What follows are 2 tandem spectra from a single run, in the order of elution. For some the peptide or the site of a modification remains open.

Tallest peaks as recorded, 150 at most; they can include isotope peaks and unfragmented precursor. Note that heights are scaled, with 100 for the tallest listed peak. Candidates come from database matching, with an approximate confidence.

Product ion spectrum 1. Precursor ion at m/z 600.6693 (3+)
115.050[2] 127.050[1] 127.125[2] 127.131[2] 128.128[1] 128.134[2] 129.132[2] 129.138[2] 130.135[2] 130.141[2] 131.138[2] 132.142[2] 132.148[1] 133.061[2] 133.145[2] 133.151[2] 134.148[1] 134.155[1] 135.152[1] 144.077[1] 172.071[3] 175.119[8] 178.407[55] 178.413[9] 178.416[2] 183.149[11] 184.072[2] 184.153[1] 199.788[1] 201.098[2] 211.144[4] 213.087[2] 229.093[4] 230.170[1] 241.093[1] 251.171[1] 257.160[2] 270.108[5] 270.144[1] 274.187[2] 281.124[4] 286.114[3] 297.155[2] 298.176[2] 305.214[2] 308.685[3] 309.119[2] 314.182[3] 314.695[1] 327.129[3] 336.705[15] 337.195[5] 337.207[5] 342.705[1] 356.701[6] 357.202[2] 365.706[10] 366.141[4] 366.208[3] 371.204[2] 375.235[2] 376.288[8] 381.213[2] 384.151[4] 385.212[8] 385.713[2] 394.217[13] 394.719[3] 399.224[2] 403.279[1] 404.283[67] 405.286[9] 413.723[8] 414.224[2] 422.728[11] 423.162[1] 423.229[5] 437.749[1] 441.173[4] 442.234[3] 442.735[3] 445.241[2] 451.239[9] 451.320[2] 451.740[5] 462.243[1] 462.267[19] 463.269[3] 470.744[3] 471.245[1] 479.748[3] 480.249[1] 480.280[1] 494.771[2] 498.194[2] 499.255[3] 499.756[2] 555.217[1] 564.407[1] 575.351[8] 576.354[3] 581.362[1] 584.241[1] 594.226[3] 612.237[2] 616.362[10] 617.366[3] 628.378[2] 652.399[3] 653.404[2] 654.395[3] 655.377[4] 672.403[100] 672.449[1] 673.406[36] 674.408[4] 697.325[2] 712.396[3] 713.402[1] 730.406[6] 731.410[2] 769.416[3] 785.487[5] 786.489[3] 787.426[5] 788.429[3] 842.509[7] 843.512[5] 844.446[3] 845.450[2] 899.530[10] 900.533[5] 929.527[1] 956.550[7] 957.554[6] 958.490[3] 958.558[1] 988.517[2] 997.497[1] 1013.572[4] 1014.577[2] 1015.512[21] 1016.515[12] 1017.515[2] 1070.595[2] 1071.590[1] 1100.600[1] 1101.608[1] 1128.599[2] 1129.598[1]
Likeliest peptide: (tmtpro)-VPN(deam)GGGGGGGLPISTVR (0.98)
Calculated mass: 1798.9862 Da
Identified fragments: y1 = 175.12, y2 = 274.19, y3 = 375.24, y4 = 462.27, y5 = 575.35, y6 = 672.40, y6++ = 336.71, y7 = 785.49, y8 = 842.51, y9 = 899.53, y10 = 956.55, y11 = 1013.57, y12 = 1070.60, b1 = 404.28, b3 = 616.36, b5 = 730.41, b6 = 787.43, b7 = 844.45, b9 = 958.49, b10 = 1015.51, b11 = 1128.60, y2-NH3 = 257.16, y4-NH3 = 445.24, y6-H2O = 654.40, b4-H2O = 655.38, b5-H2O = 712.40, b6-H2O = 769.42, b10-H2O = 997.50, a1 = 376.29, a11 = 1100.60, int(GG) = 115.05, int(GGG) = 172.07, int(LP-CO) = 183.15, int(LP) = 211.14, int(PN(deam)) = 213.09, int(GGGG) = 229.09, int(PN(deam)G) = 270.11, int(PIS) = 298.18, int(PN(deam)GG) = 327.13, int(PN(deam)GGG) = 384.15, int(PIST) = 399.22, int(PN(deam)GGGG) = 441.17, tag ion = 305.21, tag reporter = 127.13, tag reporter = 127.13, tag reporter = 128.13, tag reporter = 128.13, tag reporter = 129.13, tag reporter = 129.14, tag reporter = 130.14, tag reporter = 130.14, tag reporter = 131.14, tag reporter = 132.14, tag reporter = 132.15, tag reporter = 133.15, tag reporter = 133.15, tag reporter = 134.15, tag reporter = 134.16, tag reporter = 135.15, int(LP-CO) iso1 = 184.15, y6++ iso1 = 337.21, b1 iso1 = 405.29, y4 iso1 = 463.27, y5 iso1 = 576.35, b3 iso1 = 617.37, y6 iso1 = 673.41, y6 iso2 = 674.41, b5-H2O iso1 = 713.40, b5 iso1 = 731.41, y7 iso1 = 786.49, b6 iso1 = 788.43, y8 iso1 = 843.51, b7 iso1 = 845.45, y9 iso1 = 900.53, y10 iso1 = 957.55, y10 iso2 = 958.56, y11 iso1 = 1014.58, b10 iso1 = 1016.52, b10 iso2 = 1017.52, y12 iso1 = 1071.59, a11 iso1 = 1101.61, b11 iso1 = 1129.60

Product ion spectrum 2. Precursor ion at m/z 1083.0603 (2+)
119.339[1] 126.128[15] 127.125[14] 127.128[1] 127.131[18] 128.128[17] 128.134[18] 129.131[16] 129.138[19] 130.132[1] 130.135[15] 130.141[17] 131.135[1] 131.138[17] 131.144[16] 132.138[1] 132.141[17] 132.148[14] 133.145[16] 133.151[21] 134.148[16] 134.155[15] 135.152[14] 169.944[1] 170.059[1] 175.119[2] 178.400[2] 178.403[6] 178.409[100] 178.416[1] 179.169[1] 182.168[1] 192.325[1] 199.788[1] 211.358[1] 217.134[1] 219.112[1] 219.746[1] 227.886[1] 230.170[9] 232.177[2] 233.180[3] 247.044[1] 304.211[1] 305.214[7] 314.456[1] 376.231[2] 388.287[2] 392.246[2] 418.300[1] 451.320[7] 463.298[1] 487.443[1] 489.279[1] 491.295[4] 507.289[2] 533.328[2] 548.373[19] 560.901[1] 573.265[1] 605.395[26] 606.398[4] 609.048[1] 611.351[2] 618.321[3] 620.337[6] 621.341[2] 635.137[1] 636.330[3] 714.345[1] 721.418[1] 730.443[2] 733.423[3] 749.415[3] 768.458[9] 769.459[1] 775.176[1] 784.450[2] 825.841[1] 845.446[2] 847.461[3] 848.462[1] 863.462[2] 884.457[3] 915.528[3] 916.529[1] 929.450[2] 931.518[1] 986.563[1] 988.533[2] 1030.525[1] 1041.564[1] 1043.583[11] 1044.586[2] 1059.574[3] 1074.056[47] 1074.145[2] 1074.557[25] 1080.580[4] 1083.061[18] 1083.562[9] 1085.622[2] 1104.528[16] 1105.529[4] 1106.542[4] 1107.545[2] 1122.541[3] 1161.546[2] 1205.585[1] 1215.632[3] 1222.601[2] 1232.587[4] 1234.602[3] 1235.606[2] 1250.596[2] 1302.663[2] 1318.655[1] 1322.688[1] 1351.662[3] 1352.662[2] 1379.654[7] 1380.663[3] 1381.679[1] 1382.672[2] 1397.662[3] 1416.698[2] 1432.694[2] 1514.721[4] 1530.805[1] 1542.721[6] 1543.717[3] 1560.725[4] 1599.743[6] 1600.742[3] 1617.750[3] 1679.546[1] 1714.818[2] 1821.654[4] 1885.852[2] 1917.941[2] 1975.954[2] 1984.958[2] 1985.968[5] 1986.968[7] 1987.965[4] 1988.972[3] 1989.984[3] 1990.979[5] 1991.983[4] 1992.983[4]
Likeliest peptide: (tmtpro)-W(ox)ELNSGDGAFYGPK(tmtpro) (0.70)
Identified fragments: y1 = 451.32, y2 = 548.37, y3 = 605.40, y4 = 768.46, y5 = 915.53, y6 = 986.56, y7 = 1043.58, y9 = 1215.63, y10 = 1302.66, y11 = 1416.70, b1 = 507.29, b2 = 636.33, b3 = 749.42, b4 = 863.46, b7 = 1122.54, b9 = 1250.60, b10 = 1397.66, b11 = 1560.73, b12 = 1617.75, b13 = 1714.82, b2-H2O = 618.32, b4-H2O = 845.45, b7-H2O = 1104.53, b8-H2O = 1161.55, b9-H2O = 1232.59, b10-H2O = 1379.65, b11-H2O = 1542.72, b12-H2O = 1599.74, a3 = 721.42, a9 = 1222.60, prec-H2O++ = 1074.06, prec++ = 1083.06, int(AF) = 219.11, tag ion = 305.21, tag reporter = 126.13, tag reporter = 127.13, tag reporter = 127.13, tag reporter = 127.13, tag reporter = 128.13, tag reporter = 128.13, tag reporter = 129.13, tag reporter = 129.14, tag reporter = 130.13, tag reporter = 130.14, tag reporter = 130.14, tag reporter = 131.14, tag reporter = 131.14, tag reporter = 131.14, tag reporter = 132.14, tag reporter = 132.14, tag reporter = 132.15, tag reporter = 133.15, tag reporter = 133.15, tag reporter = 134.15, tag reporter = 134.16, tag reporter = 135.15, y3 iso1 = 606.40, y4 iso1 = 769.46, y5 iso1 = 916.53, y7 iso1 = 1044.59, prec-H2O++ iso1 = 1074.56, prec++ iso1 = 1083.56, b7-H2O iso1 = 1105.53, b7-H2O iso2 = 1106.54, b7-H2O iso3 = 1107.55, b10-H2O iso1 = 1380.66, b11-H2O iso1 = 1543.72, b12-H2O iso1 = 1600.74

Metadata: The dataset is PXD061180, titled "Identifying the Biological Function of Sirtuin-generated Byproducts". The sample was taken from Homo sapiens. Sample details: strain: HCT116; material: cell lysate; extract: soluble fraction after 48-58 °C heat gradient; multiplexed treatments: water control, O-acetyl-ADP-ribose, ADP-ribose, nicotinamide, NAD, AMP (1 mM each). Protein cleavage by trypsin. The fragmentation method was HCD, and the measurements were made on Orbitrap Fusion Lumos.